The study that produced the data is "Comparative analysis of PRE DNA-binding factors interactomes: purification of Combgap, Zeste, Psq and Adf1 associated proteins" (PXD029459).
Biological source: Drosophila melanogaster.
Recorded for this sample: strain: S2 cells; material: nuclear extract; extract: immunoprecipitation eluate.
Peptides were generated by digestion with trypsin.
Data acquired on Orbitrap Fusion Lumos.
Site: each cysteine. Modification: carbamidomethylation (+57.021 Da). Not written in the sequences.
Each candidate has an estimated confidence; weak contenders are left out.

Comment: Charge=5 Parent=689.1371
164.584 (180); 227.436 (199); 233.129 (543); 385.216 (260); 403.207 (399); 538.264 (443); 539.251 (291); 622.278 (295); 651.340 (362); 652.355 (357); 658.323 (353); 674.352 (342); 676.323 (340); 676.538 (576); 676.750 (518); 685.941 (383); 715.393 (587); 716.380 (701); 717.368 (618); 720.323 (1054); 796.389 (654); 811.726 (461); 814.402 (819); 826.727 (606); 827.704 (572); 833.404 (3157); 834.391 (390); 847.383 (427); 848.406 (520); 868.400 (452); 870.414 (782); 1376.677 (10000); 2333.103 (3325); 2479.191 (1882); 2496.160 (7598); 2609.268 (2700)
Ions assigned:
- 538.26: y4
- 651.34: y5
- 814.40: y6
- 2333.10: y20
- 2496.16: y21
- 2609.27: y22
- 870.41: y22(3+)
- 720.32: b6
- 833.40: b7
- 2479.19: y21-NH3
- 233.13: a2
Putative IDs:
  M[Oxidation]LSDKEIIYALHTHNVRPDSM[Oxidation]GSYLNNYK 90%
Error: -0.1 ppm; Share of listed intensity explained: 53%; Backbone bonds with an ion: 7 of 28; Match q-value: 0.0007; From protein: Protein NipSnap (Nipsnap, Q9VXK0); Species: Drosophila melanogaster; Observed mass: 3440.649 Da